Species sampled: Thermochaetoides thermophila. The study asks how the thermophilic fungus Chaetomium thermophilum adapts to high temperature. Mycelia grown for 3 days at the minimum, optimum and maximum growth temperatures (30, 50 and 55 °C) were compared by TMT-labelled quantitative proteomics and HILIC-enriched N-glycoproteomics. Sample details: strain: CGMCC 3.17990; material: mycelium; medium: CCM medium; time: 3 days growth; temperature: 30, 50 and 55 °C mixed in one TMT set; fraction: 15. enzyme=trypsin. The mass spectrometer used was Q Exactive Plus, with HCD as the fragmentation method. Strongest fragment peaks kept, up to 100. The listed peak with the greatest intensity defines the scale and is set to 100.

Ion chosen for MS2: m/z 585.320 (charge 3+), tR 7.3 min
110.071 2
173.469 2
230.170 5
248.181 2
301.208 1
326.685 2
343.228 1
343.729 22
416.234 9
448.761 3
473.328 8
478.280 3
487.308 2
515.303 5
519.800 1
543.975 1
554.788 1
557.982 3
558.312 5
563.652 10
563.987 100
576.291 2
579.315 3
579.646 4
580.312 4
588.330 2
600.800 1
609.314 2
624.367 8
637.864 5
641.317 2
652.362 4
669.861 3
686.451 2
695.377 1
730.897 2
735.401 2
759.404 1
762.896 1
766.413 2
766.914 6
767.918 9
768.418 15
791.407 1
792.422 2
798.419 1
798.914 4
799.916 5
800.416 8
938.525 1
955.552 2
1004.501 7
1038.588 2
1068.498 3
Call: [TMT6plex]-ADVHM[Oxidation]GPDGRPK[TMT6plex] (0.99)
Chemical formula: C69[13C]8H126N20[15N]2O22S; Theoretical neutral mass: 1752.9347 Da; Intensity explained: 69%; Cleavages seen: 7 of 11; Observed mass: 1752.938 Da
Fragment matches:
ion	m/z
imm H	110.071
tag ion	230.170
b1	301.208
b4++	326.685
y4++	343.729
b2	416.234
y2	473.328
y7++	478.280
a3	487.308
b3	515.303
precursor-CH4SO+++	563.987
precursor-H2O+++	579.315
precursor-NH3+++	579.646
a4	624.367
y10-CH4SO++	637.864
b10++	641.317
b4	652.362
y10++	669.861
y4	686.451
b5-CH4SO	735.401
b6-CH4SO	792.422
y7-NH3	938.525
y7	955.552
b8-CH4SO	1004.501
y8-CH4SO	1038.588
b8	1068.498